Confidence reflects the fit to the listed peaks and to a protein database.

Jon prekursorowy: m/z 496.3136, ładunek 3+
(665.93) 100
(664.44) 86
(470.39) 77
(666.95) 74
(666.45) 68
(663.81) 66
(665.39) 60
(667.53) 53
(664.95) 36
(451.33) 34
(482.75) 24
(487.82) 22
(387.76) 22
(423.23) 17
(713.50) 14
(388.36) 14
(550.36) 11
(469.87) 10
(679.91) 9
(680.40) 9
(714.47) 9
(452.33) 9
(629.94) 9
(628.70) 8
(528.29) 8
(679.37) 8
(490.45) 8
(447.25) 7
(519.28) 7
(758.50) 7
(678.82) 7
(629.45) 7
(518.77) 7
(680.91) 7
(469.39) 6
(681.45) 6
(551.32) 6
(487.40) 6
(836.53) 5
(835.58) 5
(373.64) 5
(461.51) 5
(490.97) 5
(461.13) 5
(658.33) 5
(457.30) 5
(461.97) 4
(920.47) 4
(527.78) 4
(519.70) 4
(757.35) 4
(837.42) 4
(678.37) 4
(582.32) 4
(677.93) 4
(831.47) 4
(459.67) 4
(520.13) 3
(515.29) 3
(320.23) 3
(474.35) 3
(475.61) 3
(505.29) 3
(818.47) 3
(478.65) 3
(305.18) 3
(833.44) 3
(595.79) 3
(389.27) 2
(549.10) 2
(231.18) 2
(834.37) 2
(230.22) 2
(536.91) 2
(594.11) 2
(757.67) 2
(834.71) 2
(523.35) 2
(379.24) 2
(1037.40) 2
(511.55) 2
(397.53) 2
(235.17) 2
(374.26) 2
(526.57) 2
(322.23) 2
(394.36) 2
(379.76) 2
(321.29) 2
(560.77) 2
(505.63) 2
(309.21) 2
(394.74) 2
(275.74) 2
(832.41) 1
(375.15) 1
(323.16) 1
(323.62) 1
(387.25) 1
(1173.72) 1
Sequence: (tmtpro)-RALEYVK(tmtpro)
How sure: 90%
Competing matches: none close
Chemical formula: C56[13C]14H117N13[15N]4O17
Error: +1.7 ppm
Share of listed intensity explained: 9%
Bond coverage: 3 of 6
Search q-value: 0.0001
Protein match: Dihydroorotase (pyrC, A0ABY3WT41)
Position in protein: 162-168
Species: Streptomyces formicae
Neutral mass: 1485.919 Da
Ion assignments: b4^2 (387.76), y1 (451.33), y1+i (452.33), precursor-H2O^3 (490.45), b2-NH3 (515.29), y2 (550.36), y3 (713.50)

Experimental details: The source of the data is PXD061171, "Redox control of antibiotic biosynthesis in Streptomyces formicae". organism=Streptomyces formicae. Sample details: material: whole-cell biomass; medium: SFM agar; time: 5 days growth. The proteins were cleaved with trypsin. Fragmentation was carried out by CID, with Orbitrap Eclipse as the instrument. Fragments were measured at unit resolution, so match them within 0.5 m/z.